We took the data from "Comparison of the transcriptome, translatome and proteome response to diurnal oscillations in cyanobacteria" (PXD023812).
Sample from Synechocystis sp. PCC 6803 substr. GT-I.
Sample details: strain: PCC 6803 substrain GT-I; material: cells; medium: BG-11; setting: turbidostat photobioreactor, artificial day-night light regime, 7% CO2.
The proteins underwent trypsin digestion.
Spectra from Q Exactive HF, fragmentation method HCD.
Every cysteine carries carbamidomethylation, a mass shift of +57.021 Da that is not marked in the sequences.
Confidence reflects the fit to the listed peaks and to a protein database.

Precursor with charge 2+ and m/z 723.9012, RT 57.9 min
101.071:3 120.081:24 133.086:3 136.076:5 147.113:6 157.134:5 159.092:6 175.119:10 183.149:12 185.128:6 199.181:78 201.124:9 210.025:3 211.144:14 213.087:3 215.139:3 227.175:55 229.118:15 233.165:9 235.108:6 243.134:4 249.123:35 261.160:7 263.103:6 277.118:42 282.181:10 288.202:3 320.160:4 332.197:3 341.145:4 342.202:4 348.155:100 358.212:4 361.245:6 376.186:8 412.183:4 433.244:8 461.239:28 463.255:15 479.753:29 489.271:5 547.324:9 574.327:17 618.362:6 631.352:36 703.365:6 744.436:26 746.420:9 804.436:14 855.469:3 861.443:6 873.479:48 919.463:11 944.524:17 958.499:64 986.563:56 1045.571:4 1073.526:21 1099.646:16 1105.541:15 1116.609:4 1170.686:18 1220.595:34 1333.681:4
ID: [+26.0157]-SYAIIEIGGTQIR
Confidence in the match: more likely than not, 80%
Neutral mass: 1445.788 Da
Explained peaks: 101.071 imm(Q); 136.076 imm(Y); 157.134 AI-28 internal; 175.119 y1; 185.128 AI internal; 199.181 II-28 internal; 215.139 IE-28 internal; 227.175 II internal; 235.108 YA internal; 243.134 IE internal; 249.123 a2; 277.118 b2; 288.202 y2; 320.160 a3; 348.155 b3; 433.244 a4; 461.239 b4; 574.327 b5; 631.352 y6; 703.365 b6; 744.436 y7; 855.469 b8-18; 873.479 b8; 986.563 y9; 1099.646 y10; 1170.686 y11